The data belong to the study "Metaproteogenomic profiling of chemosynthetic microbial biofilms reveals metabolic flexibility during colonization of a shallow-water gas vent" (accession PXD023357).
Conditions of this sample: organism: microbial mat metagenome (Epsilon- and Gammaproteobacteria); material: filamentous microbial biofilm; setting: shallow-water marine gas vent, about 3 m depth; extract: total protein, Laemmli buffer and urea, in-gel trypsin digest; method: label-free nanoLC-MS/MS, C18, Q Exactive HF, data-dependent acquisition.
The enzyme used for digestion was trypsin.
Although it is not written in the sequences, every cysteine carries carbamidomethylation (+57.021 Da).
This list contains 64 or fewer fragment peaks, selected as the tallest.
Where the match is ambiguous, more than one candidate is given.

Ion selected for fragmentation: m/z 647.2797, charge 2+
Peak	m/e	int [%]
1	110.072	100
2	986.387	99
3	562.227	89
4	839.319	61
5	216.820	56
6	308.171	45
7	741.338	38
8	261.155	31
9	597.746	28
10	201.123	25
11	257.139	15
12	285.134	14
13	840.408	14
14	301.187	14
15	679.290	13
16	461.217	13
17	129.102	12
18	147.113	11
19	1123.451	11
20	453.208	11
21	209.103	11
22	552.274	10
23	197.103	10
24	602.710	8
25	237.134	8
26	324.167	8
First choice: VAHFCSMCGPK
How sure: 0.99
Molecular formula: C54H84N16O15S3 | Share of listed intensity explained: 71% | Bond coverage: 8 of 10 | Neutral mass: 1292.545 Da | Order not shown by the fragments: S6-M7, G9-P10
Peak labels: immonium H (110.072), y1-H2O (129.102), y1 (147.113), internal AH (209.103), internal HF-CO (257.139), internal HF (285.134), y3 (301.187), b3 (308.171), y4 (461.217), y9²⁺ (562.227), y10²⁺ (597.746), y6 (679.290), y7 (839.319), y8 (986.387), y9 (1123.451)